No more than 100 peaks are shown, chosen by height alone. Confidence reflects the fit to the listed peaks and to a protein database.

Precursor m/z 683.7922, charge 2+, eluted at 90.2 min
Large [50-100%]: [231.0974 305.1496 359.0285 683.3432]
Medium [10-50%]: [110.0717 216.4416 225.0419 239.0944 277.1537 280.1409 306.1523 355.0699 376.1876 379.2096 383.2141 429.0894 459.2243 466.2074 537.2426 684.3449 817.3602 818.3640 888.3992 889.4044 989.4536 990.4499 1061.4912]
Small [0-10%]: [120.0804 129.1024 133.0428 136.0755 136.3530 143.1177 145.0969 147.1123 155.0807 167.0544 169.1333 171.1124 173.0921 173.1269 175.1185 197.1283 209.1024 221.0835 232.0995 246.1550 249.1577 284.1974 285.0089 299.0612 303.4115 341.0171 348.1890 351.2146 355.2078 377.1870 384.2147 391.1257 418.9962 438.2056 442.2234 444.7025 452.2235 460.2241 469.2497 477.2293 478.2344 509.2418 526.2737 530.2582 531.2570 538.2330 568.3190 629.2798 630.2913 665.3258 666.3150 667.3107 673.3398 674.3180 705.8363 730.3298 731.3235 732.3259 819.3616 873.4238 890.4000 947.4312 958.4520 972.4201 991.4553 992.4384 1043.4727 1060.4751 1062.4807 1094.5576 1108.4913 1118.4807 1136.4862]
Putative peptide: AAHVFFTDSC[Carbamidomethyl]PD, 99%
Error: +2.8 ppm
Explained intensity: 18%
Backbone bonds with an ion: 7 of 11
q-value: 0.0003
Organism: Homo sapiens
Peptide ends: one end was not made by the enzyme
Assigned peaks: 110.0717 -> immonium H, 120.0804 -> immonium F, 133.0428 -> immonium C(cam), 231.0974 -> y2, 232.0995 -> y2 isotope, 280.1409 -> b3, 351.2146 -> a4, 379.2096 -> b4, 391.1257 -> y3, 526.2737 -> b5, 673.3398 -> b6, 889.4044 -> b8, 890.4000 -> b8 isotope, 958.4520 -> b9-H2O, 1108.4913 -> a10, 1118.4807 -> b10-H2O, 1136.4862 -> b10

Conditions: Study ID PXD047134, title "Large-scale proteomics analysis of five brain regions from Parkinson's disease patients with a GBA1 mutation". Organism(s): Homo sapiens. Conditions of this sample: material: brain tissue; clinical group: idiopathic Parkinson's disease. The protease used was trypsin. Tandem mass spectra were obtained on Q Exactive HF by means of HCD fragmentation.